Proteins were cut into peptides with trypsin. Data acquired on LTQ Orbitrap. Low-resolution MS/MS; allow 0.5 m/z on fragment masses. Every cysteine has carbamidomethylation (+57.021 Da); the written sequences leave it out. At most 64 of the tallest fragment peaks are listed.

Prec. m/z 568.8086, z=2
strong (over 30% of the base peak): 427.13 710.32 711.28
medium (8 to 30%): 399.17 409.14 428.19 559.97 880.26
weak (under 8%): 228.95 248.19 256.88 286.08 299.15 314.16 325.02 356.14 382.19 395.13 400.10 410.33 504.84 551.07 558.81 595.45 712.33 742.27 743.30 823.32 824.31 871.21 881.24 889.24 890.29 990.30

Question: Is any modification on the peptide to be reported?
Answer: None.

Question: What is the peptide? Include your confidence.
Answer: AGGAGIPAFFTK (99%)

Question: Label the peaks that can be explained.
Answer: 228.95 a4, 248.19 y2, 256.88 b4, 314.16 b5, 395.13 y3, 399.17 a6, 409.14 b6-H2O, 410.33 b6-H2O 13C, 427.13 b6, 428.19 b6 13C, 504.84 y10²⁺, 559.97 parent-H2O²⁺, 710.32 y6, 711.28 y6 13C, 742.27 b9, 823.32 y7, 824.31 y7 13C, 880.26 y8, 881.24 y8 13C, 889.24 b10, 890.29 b10 13C

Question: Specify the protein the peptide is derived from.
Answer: 3-oxoacid CoA-transferase subunit A (scoA, A0A1C0XKU4, Ralstonia pickettii), residues 110 to 121 (other genes whose proteins hold it: 1).

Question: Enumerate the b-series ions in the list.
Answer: b4, b5, b6, b9 and b10.

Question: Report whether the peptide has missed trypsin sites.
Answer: Zero missed sites.

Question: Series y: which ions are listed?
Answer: y2, y3, y6, y7, y8 and y10.